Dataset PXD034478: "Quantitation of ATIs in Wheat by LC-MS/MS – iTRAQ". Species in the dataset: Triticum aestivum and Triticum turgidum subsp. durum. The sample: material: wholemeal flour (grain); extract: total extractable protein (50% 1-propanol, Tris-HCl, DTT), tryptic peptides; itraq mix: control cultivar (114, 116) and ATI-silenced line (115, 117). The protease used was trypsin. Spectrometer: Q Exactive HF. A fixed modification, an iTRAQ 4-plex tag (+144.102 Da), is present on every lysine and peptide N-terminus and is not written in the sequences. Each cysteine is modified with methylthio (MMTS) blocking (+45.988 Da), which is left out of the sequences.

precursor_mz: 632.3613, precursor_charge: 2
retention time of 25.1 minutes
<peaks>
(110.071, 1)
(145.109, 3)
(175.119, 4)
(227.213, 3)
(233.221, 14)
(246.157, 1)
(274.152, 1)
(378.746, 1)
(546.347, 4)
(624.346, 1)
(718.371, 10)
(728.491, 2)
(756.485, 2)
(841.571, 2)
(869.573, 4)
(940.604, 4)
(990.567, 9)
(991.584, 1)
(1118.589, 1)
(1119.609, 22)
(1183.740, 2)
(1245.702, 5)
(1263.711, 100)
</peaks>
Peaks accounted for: 1263.71 precursor; 718.37 y6; 990.57 y7; 546.35 b2; 869.57 b5; 940.60 b6; 175.12 y1; 145.11 cleaved tag; 728.49 a4; 756.49 b4; 841.57 a5; 378.75 b4++; 274.15 b1; 246.16 a1
Top candidate: EKPLLACR
Conf.: 99%
Next best: -
PTMs: only the fixed ones
Theoretical neutral mass: 1262.7083 Da
Mass error: -0.2 ppm
Order not shown by the fragments: P3-L4